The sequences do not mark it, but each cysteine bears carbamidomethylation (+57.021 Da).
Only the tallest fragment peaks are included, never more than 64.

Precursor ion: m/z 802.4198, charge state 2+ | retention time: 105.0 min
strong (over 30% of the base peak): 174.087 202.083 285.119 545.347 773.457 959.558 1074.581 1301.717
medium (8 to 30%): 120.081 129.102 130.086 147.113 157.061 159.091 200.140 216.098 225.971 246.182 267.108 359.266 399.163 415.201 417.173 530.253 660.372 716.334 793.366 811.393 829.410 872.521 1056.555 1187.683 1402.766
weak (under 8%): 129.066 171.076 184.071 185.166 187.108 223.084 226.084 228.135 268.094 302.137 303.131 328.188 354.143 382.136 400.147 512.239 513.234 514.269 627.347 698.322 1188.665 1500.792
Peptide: NSTNIDSVIDWLVK [high]
Molecular formula: C71H114N18O24
Calculated mass: 1602.8253 Da
Mass error: -0.2 ppm
Intensity explained: 78%
Bond coverage: 12 of 13
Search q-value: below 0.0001
Observed mass: 1602.825 Da
Interpreted peaks:
| m/z | ion |
|---|---|
| 1074.581 | y9+ |
| 202.083 | b2+ |
| 773.457 | y6+ |
| 959.558 | y8+ |
| 285.119 | b3-H2O+ |
| 174.087 | a2+ |
| 545.347 | y4+ |
| 1301.717 | y11+ |
| 1187.683 | y10+ |
| 216.098 | int TN |
| 660.372 | y5+ |
| 415.201 | int IDW |
| 147.113 | y1+ |
| 399.163 | b4-H2O+ |
| 530.253 | b5+ |
| 359.266 | y3+ |
| 246.182 | y2+ |
| 417.173 | b4+ |
| 130.086 | y1-NH3+ |
| 1402.766 | y12+ |
| 872.521 | y7+ |
| 200.140 | int NI-CO |
| 129.102 | y1-H2O+ |
| 159.091 | imm(W) |
| 400.147 | b4-NH3+ |
| 302.137 | int DSV |
| 187.108 | int SV |
| 303.131 | b3+ |
| 513.234 | b5-NH3+ |
| 184.071 | b2-H2O+ |
| 228.135 | int NI |
| 328.188 | int VID |
| 514.269 | int VIDW |

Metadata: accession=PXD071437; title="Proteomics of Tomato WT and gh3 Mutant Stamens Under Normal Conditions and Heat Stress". The material is from Solanum lycopersicum. Recorded for this sample: strain: Micro-Tom; material: stamens from 10 mm floral buds. Proteins were proteolysed with trypsin. MS instrument: Q Exactive.